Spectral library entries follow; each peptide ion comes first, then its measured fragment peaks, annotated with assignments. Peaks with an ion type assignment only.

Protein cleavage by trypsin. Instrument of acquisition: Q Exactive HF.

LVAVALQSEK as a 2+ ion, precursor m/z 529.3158
[185.164,100] a2;
[845.468,74] y8;
[213.159,49] b2;
[675.364,41] y6;
[129.102,23] y1-H2O;
[284.197,21] b3;
[242.149,20] internal LQ;
[363.185,20] y3;
[774.429,19] y7;
[171.112,16] internal VA;
[604.327,15] y5;
[143.117,14] internal VA-CO;
[147.112,13] y1;
[491.246,12] y4;
[474.217,9] y4-NH3;
[130.085,8] y1-NH3;
[355.231,7] internal AVAL;
[101.071,7] imm. Q;
[473.232,6] y4-H2O;
[157.133,6] internal AL-CO;
[313.185,5] internal ALQ;
[185.128,5] internal AL;
[944.534,5] y9;
[258.144,3] y2-H2O;
[329.180,3] y6-H2O++
Estimated probability: 0.99

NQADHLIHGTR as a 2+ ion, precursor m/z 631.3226
[470.246,100] y4;
[110.071,79] imm. H;
[583.329,78] y5;
[833.473,77] y7;
[696.416,73] y6;
[243.109,70] b2;
[948.499,66] y8;
[1019.542,57] y9;
[622.810,55] prec-NH3++;
[333.189,46] y3;
[417.239,46] y7++;
[175.119,42] y1;
[226.083,35] b2-NH3;
[679.315,29] b6;
[792.393,28] b7;
[565.793,27] y10-NH3++;
[566.230,23] b5;
[429.174,22] b4;
[200.102,19] internal QA;
[510.272,17] y9++;
[538.235,15] a5;
[651.316,15] a6;
[453.219,15] y4-NH3;
[314.146,14] b3;
[574.296,14] y10++;
[251.150,14] internal HL;
[565.296,13] y10-H2O++;
[158.092,13] y1-NH3;
[225.097,13] b2-H2O;
[101.071,12] imm. Q;
[662.286,12] b6-NH3;
[474.753,11] y8++;
[986.482,10] b9
Estimated probability: 0.99

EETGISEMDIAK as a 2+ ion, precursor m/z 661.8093
[793.374,100] y7;
[231.096,37] a2;
[129.102,33] y1-H2O;
[399.149,29] b4-H2O;
[463.149,24] internal SEMD;
[218.149,23] y2;
[963.479,23] y9;
[1064.528,21] y10;
[241.081,20] b2-H2O;
[147.112,19] y1;
[259.091,19] b2;
[577.300,18] y5;
[342.128,17] b3-H2O;
[706.338,14] y6;
[331.233,14] y3;
[102.055,13] a1;
[446.260,12] y4;
[906.458,12] y8;
[130.086,10] y1-NH3;
[201.123,9] y2-NH3
Estimated probability: 0.99

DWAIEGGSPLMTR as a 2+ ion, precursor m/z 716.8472
[947.457,100] y9;
[302.112,89] b2;
[818.415,81] y8;
[373.149,75] b3;
[274.117,43] a2;
[1060.539,36] y10;
[1131.582,27] y11;
[175.118,23] y1;
[617.345,18] y5;
[761.395,17] y7;
[284.102,13] b2-H2O;
[159.091,11] imm. W;
[157.133,11] internal AI-CO;
[929.445,10] y9-H2O;
[704.374,9] y6;
[185.127,8] internal AI;
[276.165,5] y2;
[486.235,4] b4;
[158.092,4] y1-NH3;
[355.140,3] b3-H2O;
[244.091,3] internal EGG;
[243.132,3] internal IE;
[102.055,3] imm. E;
[215.138,3] internal IE-CO;
[211.143,3] internal PL
Estimated probability: 0.99

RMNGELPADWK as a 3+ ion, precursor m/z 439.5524
[588.255,100] b5;
[616.307,42] y5;
[129.102,40] y1-H2O;
[333.191,39] y2;
[560.261,37] a5;
[284.123,37] internal PAD;
[147.112,27] y1;
[459.210,20] b4;
[308.656,20] y5++;
[130.086,16] y1-NH3;
[102.055,13] imm. E;
[519.253,12] y4;
[673.341,12] a6;
[159.091,10] imm. W;
[282.180,9] internal LPA;
[701.336,8] b6;
[448.219,8] y3;
[571.228,8] b5-NH3;
[431.216,7] a4;
[402.190,6] b3;
[470.201,6] internal PADW
Estimated probability: 0.99

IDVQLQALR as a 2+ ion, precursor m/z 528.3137
[175.118,100] y1;
[600.382,90] y5;
[728.440,71] y6;
[942.535,65] y8;
[229.117,54] b2;
[827.509,51] y7;
[201.123,43] a2;
[487.295,43] y4;
[101.071,21] imm. Q;
[711.409,19] y6-NH3;
[359.239,18] y3;
[271.176,14] y2-NH3;
[288.203,12] y2
Estimated probability: 0.99